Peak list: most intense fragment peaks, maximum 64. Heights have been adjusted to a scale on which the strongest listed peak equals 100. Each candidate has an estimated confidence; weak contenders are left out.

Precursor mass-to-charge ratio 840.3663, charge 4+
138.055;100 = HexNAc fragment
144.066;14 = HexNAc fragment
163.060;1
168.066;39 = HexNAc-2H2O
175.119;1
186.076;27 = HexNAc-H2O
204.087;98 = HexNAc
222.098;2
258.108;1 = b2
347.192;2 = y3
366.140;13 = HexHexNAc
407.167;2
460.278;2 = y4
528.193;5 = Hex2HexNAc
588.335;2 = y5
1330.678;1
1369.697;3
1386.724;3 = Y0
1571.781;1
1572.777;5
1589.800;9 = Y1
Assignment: QELNNSLQLAEK, glycosylated (about 1972 Da of glycan, composition uncertain)
Certainty: fairly high, 90%
Precursor neutral mass: 3357.436 Da

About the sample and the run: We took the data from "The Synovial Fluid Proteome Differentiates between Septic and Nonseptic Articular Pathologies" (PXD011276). Sample species: Equus caballus. Sample conditions: material: synovial fluid; health: healthy; collection: post mortem, abattoir; extract: ProteoMiner low-abundance protein enrichment, on-bead tryptic digest. Proteolytic enzyme: trypsin. Mass spectrometer used: Q Exactive.